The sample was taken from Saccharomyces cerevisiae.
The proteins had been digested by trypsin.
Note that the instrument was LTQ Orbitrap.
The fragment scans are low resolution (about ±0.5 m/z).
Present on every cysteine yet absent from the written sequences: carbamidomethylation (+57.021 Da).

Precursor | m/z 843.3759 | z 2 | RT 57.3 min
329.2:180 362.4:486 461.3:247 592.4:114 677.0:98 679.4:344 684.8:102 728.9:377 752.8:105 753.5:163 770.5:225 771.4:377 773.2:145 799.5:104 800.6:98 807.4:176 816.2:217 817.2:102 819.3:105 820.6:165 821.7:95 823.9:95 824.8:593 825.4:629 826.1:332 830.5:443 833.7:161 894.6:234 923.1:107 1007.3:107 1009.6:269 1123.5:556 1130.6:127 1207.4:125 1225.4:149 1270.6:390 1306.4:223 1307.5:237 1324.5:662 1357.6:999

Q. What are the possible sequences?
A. {"NDVSFNDSQSMVTNK": 0.99}

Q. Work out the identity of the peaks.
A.
b3 329.2
y3 362.4
y4 461.3
y5 592.4
y6 679.4
y13^2 728.9
y7 807.4
y8 894.6
b9 1007.3
y9 1009.6
y10 1123.5
b11-18 1207.4
b11 1225.4
y11 1270.6
b12-18 1306.4
b12-17 1307.5
b12 1324.5
y12 1357.6